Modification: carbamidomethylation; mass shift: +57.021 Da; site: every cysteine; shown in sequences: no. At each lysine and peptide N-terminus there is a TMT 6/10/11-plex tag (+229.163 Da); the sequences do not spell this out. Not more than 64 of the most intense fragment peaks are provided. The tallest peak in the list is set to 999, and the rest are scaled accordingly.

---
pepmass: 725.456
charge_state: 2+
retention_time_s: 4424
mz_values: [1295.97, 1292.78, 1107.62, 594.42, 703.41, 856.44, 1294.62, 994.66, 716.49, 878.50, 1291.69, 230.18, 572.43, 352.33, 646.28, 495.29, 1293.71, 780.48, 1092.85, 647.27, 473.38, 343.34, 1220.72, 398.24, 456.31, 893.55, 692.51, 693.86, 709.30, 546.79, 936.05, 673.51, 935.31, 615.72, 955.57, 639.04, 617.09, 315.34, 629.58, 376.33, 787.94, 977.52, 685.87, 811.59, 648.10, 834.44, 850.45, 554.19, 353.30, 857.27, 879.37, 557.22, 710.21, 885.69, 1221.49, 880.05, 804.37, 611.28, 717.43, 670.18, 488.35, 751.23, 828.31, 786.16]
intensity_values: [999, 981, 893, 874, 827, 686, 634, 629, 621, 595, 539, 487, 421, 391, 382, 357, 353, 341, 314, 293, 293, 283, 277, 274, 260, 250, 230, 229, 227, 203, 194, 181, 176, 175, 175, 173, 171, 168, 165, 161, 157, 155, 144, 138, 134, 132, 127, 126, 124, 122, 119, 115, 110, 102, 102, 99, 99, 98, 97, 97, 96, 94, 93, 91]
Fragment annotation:
315.34  a1
343.34  b1
376.33  y1
456.31  b2
473.38  y2
557.22  b3
572.43  y3
716.49  prec-H2O++
780.48  y5
878.50  b6
879.37  b6 M+1
893.55  y6
977.52  b7
994.66  y7
1107.62  y8
Likeliest peptide: ILTLGEVPK with a sodium ion in place of a proton (+21.982 Da) (unlocalised) (very likely, 90%)

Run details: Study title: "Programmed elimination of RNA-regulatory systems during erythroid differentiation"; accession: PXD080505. Species listed for the study: Homo sapiens and Mus musculus. Experimental condition: material: sorted blood reticulocytes; method: TMT multiplexed, SPS-MS3 with FAIMS; fraction: BPRP fraction 05. Protein digestion was performed with trypsin. The spectra were recorded with CID fragmentation. MS2 resolution: low (0.5 m/z tolerance).